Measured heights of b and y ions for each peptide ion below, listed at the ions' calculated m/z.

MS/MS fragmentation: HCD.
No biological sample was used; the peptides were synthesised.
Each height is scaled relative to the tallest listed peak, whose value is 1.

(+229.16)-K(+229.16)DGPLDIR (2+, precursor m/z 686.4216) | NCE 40
288.203 1.00 (y2)
670.388 0.33 (y6)
1084.640 0.28 (b6)
175.119 0.26 (y1)
702.455 0.25 (b2)
542.824 0.18 (b6 2+)
587.428 0.07 (b1)
759.477 0.03 (b3)
969.613 0.03 (b5)
1197.724 0.03 (b7)
485.310 0.02 (b5 2+)
785.415 0.02 (y7)
403.230 0.01 (y3)
428.768 0.01 (b4 2+)
599.366 0.01 (b7 2+)
613.367 0.01 (y5)
856.529 0.01 (b4)

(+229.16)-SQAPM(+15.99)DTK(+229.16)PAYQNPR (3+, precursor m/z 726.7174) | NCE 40
845.426 1.00 (y7)
652.370 0.92 (y9 2+)
516.298 0.77 (b3)
445.261 0.70 (b2)
601.846 0.36 (y8 2+)
317.202 0.35 (b1)
272.172 0.33 (y2)
175.119 0.18 (y1)
677.337 0.11 (y5)
709.883 0.11 (y10 2+)
748.374 0.10 (y6)
514.273 0.07 (y4)
613.351 0.07 (b4)
667.363 0.07 (b8 2+)
386.215 0.06 (y3)
751.408 0.06 (b10 2+)
875.413 0.06 (b6)
1303.732 0.06 (y9)
1202.684 0.04 (y8)
1418.759 0.03 (y10)
1501.808 0.03 (b10)
423.217 0.02 (y7 2+)
831.927 0.02 (y12 2+)
715.889 0.01 (b9 2+)
832.940 0.01 (b11 2+)
896.969 0.01 (b12 2+)
953.990 0.01 (b13 2+)
976.461 0.01 (b7)
1002.517 0.01 (b14 2+)

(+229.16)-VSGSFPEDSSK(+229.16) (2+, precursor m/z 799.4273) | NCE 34
550.340 1.00 (y3)
891.462 0.81 (y6)
329.239 0.58 (b1)
707.393 0.53 (b5)
560.324 0.50 (b4)
1048.515 0.45 (b8)
1269.616 0.34 (y10)
376.276 0.25 (y1)
416.271 0.23 (b2)
665.367 0.19 (y4)
463.308 0.17 (y2)
473.292 0.16 (b3)
1182.584 0.14 (y9)
1038.531 0.13 (y7)
933.488 0.10 (b7)
1125.562 0.07 (y8)
794.409 0.06 (y5)
446.235 0.04 (y6 2+)
1135.547 0.04 (b9)
1222.579 0.04 (b10)

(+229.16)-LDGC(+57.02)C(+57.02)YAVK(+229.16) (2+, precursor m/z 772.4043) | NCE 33
376.276 1.00 (y1)
458.281 0.73 (b2)
1086.527 0.54 (y7)
1069.464 0.37 (b7)
1168.533 0.29 (b8)
475.344 0.26 (y2)
1201.554 0.26 (y8)
343.254 0.25 (b1)
546.381 0.22 (y3)
998.427 0.20 (b6)
835.364 0.17 (b5)
675.333 0.14 (b4)
709.445 0.13 (y4)
869.475 0.11 (y5)
515.303 0.04 (b3)

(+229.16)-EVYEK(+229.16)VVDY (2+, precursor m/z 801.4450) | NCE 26
710.908 1.00 (b8 2+)
653.395 0.32 (b7 2+)
603.860 0.20 (b6 2+)
359.213 0.11 (b1)
554.326 0.10 (b5 2+)
458.281 0.07 (b2)
1144.609 0.07 (y7)
750.387 0.06 (b4)
852.503 0.06 (y5)
1243.677 0.06 (y8)
621.345 0.05 (b3)
981.545 0.03 (y6)
622.342 0.01 (y8 2+)

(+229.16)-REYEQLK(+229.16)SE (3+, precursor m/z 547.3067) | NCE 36
592.350 1.00 (y3)
705.434 0.69 (y4)
468.243 0.50 (b5 2+)
404.214 0.49 (b4 2+)
833.493 0.34 (y5)
935.478 0.32 (b5)
235.092 0.30 (y2)
807.420 0.28 (b4)
258.161 0.27 (b2 2+)
386.271 0.26 (b1)
524.785 0.21 (b6 2+)
1048.562 0.19 (b6)
148.060 0.16 (y1)
703.414 0.16 (b7 2+)
193.639 0.13 (b1 2+)
1125.599 0.13 (y7)
678.377 0.12 (b3)
339.692 0.10 (b3 2+)

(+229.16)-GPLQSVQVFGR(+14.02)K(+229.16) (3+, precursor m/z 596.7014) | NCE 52
287.192 1.00 (b1)
376.276 0.81 (y1)
497.328 0.81 (b3)
625.387 0.53 (b4)
712.419 0.36 (b5)
384.244 0.23 (b2)
811.488 0.09 (b6)
939.546 0.05 (b7)
750.482 0.04 (y4)
603.414 0.03 (y3)
977.609 0.03 (y6)
1163.710 0.03 (y8)
375.745 0.02 (y4 2+)
849.551 0.02 (y5)
1076.678 0.01 (y7)

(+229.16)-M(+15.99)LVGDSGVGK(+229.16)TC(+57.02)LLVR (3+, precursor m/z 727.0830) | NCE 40
709.921 1.00 (y11 2+)
175.119 0.86 (y1)
795.945 0.29 (y13 2+)
845.480 0.26 (y14 2+)
902.022 0.24 (y15 2+)
761.434 0.22 (y6)
1175.713 0.18 (y8)
588.360 0.17 (y8 2+)
377.206 0.15 (b1)
660.386 0.14 (y5)
666.405 0.14 (y10 2+)
1590.884 0.11 (y13)
274.187 0.09 (y2)
490.290 0.09 (b2)
387.271 0.08 (y3)
905.460 0.08 (b7)
1418.835 0.08 (y11)
500.355 0.07 (y4)
589.358 0.07 (b3)
637.894 0.07 (y9 2+)
1533.862 0.07 (y12)
767.435 0.06 (y12 2+)
840.447 0.06 (b12 2+)
1331.803 0.06 (y10)
559.849 0.04 (y7 2+)
896.989 0.04 (b13 2+)
1118.692 0.03 (y7)
1689.952 0.03 (y14)
760.431 0.02 (b11 2+)
848.439 0.02 (b6)
953.531 0.02 (b14 2+)
1274.782 0.02 (y9)

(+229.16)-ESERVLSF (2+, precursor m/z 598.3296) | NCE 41
366.202 1.00 (y3)
575.287 0.76 (b3)
166.086 0.62 (y1)
253.118 0.52 (y2)
837.446 0.50 (y7)
359.213 0.48 (b1)
446.245 0.45 (b2)
621.372 0.29 (y5)
472.274 0.24 (b6 2+)
415.732 0.21 (b5 2+)
515.790 0.19 (b7 2+)
731.389 0.10 (b4)

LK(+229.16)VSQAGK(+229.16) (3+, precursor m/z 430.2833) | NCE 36
471.349 1.00 (b2)
433.297 0.93 (y2)
504.334 0.88 (y3)
376.276 0.47 (y1)
570.418 0.27 (b3)
632.393 0.15 (y4)
719.425 0.13 (y5)
657.450 0.12 (b4)
588.379 0.08 (y7 2+)

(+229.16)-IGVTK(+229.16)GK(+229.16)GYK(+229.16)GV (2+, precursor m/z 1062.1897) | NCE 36
975.140 1.00 (b10 2+)
891.066 0.93 (y11 2+)
343.254 0.73 (b1)
1166.730 0.57 (y7)
400.276 0.43 (b2)
1003.650 0.40 (b11 2+)
499.344 0.35 (b3)
752.450 0.35 (y5)
813.021 0.34 (y9 2+)
957.650 0.32 (b5)
532.366 0.30 (y3)
686.468 0.26 (b7 2+)
1625.035 0.25 (y9)
1781.125 0.25 (y11)
762.497 0.24 (y8 2+)
714.979 0.19 (b8 2+)
600.392 0.17 (b4)
1014.671 0.17 (b6)
1109.708 0.17 (y6)
1523.988 0.16 (y8)
1371.929 0.14 (b7)
695.429 0.11 (y4)
796.511 0.11 (b9 2+)
1428.951 0.11 (b8)
862.556 0.09 (y10 2+)

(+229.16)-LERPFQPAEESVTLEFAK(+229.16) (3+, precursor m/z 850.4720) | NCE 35
594.381 1.00 (y3)
757.396 0.95 (b11 2+)
723.424 0.91 (y4)
376.276 0.86 (y1)
447.313 0.80 (y2)
713.880 0.71 (b10 2+)
937.556 0.64 (y6)
649.359 0.50 (b9 2+)
836.508 0.50 (y5)
857.454 0.45 (b13 2+)
806.930 0.33 (b12 2+)
1000.578 0.25 (b6)
978.517 0.24 (b15 2+)
500.793 0.21 (b6 2+)
584.837 0.21 (b8 2+)
343.254 0.16 (b1)
1123.656 0.16 (y8)
549.319 0.15 (b7 2+)
1513.785 0.15 (b11)
472.297 0.14 (b2)
1297.710 0.12 (b9)
628.398 0.11 (b3)
1426.753 0.11 (b10)
872.519 0.10 (b5)
1036.624 0.10 (y7)
1252.699 0.10 (y9)
913.996 0.09 (b14 2+)
314.703 0.07 (b3 2+)
436.763 0.06 (b5 2+)
1168.668 0.05 (b8)
1381.741 0.05 (y10)
1549.831 0.05 (y12)
1052.052 0.04 (b16 2+)
1612.853 0.04 (b12)
1713.901 0.04 (b13)
691.374 0.03 (y10 2+)
839.448 0.03 (y13 2+)
1039.560 0.03 (y16 2+)
1087.570 0.03 (b17 2+)
1452.778 0.03 (y11)
1956.028 0.03 (b15)
775.419 0.02 (y12 2+)
1104.081 0.02 (y17 2+)

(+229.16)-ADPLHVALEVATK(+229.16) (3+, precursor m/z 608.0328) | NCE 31
382.219 1.00 (b5 2+)
467.271 0.89 (b7 2+)
588.335 0.68 (b9 2+)
431.753 0.60 (b6 2+)
548.361 0.53 (y3)
647.429 0.35 (y4)
626.371 0.34 (b4)
477.323 0.33 (y2)
523.813 0.30 (b8 2+)
416.234 0.27 (b2)
776.472 0.26 (y5)
960.593 0.21 (y7)
889.556 0.18 (y6)
637.869 0.17 (b10 2+)
376.276 0.16 (y1)
673.388 0.08 (b11 2+)
763.430 0.07 (b5)
1059.661 0.05 (y8)
598.864 0.03 (y9 2+)
513.287 0.02 (b3)
703.932 0.02 (y11 2+)
862.498 0.02 (b6)
723.911 0.01 (b12 2+)
933.536 0.01 (b7)

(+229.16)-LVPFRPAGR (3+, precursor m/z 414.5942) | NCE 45
343.254 1.00 (b1)
442.323 0.74 (b2)
400.230 0.57 (y4)
175.119 0.33 (y1)
303.178 0.16 (y3)
400.730 0.09 (y7 2+)
232.140 0.08 (y2)
200.619 0.04 (y4 2+)
450.264 0.03 (y8 2+)
800.453 0.02 (y7)
278.669 0.01 (y5 2+)
352.204 0.01 (y6 2+)